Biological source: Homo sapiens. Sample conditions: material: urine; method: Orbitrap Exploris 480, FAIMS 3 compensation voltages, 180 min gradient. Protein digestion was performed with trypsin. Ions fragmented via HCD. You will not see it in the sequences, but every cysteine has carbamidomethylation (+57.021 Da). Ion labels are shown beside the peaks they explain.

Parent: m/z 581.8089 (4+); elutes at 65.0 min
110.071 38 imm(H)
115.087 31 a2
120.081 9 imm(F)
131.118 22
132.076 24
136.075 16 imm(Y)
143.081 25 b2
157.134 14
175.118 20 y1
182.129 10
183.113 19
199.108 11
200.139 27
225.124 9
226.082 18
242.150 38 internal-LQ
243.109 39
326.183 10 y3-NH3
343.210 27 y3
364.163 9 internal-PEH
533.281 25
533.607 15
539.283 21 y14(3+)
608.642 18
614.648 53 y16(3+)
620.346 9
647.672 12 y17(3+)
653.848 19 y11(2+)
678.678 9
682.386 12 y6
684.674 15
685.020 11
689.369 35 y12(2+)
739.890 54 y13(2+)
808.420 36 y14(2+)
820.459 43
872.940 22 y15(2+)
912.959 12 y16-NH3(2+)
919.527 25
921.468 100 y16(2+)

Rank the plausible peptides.
* AALQVPEHTAFGTRYPLEPAR	confident

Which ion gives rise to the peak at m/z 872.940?
That peak, m/z 872.940, is y15(2+): the last 15 residues (EHTAFGTRYPLEPAR), charge 2+.

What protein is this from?
Protocadherin-16 (DCHS1, Q96JQ0), residues 148 to 168.